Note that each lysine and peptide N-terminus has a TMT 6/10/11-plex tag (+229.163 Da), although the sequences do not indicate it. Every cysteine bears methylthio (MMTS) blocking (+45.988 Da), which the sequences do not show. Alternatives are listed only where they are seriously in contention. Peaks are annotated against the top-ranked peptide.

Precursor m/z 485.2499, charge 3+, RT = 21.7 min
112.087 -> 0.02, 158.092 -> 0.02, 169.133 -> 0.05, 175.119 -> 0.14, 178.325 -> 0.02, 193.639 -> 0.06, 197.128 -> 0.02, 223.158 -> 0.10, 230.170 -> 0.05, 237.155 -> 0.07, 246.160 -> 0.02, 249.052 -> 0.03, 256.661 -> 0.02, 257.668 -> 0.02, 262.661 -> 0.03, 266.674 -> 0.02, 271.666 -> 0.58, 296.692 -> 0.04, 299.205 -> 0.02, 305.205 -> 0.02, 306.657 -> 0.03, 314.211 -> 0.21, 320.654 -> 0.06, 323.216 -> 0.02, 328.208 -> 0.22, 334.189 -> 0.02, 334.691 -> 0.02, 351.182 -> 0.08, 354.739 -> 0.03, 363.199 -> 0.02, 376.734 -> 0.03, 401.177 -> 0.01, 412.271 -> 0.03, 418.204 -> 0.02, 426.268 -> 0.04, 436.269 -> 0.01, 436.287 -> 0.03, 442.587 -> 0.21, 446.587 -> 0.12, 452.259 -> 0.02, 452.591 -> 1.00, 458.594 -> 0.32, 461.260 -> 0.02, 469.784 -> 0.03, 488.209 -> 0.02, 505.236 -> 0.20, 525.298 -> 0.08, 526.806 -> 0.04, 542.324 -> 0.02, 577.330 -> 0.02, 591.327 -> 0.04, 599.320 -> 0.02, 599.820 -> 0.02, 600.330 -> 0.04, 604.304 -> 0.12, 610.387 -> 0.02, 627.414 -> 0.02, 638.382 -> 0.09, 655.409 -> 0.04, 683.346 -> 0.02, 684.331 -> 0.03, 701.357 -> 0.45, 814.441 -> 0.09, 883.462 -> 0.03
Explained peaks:
mz,ion
112.087,imm. R-NH3
158.092,y1-NH3+
169.133,int PV-CO
175.119,y1+
193.639,b1++
197.128,int PV
230.170,cleaved tag
237.155,b2++
271.666,b3-H3PO4++
320.654,b3++
328.208,b4-H3PO4++
351.182,y6++
376.734,b5-H3PO4++
401.177,y3-NH3+
418.204,y3+
426.268,b6-H3PO4++
452.591,precursor-H3PO4+++
469.784,b7-H3PO4++
488.209,y4-NH3+
505.236,y4+
526.806,b8-H3PO4++
542.324,b3-H3PO4+
591.327,b9-H3PO4++
604.304,y5+
655.409,b4-H3PO4+
683.346,y6-H2O+
684.331,y6-NH3+
701.357,y6+
814.441,y7+
883.462,y8-H3PO4+
What it could be:
1) RSS[Phospho]LPVSNER 95%
Mods: phosphorylation on S3
Theoretical neutral mass: 1452.7289 Da
Precursor error: -0.7 ppm
Bonds covered: 8 of 9
Organism: Mus musculus
Neutral mass: 1452.728 Da

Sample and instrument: organism=Mus musculus. Recorded for this sample: strain: C57BL/6J; material: quadriceps muscle; extract: TiO2 phosphopeptide enrichment (acetyl-lysine flow-through); sex: female; mixed groups: young, aged, aged + Corylin, pooled reference. Proteins were cut into peptides with trypsin. Instrument used: Orbitrap Fusion Lumos.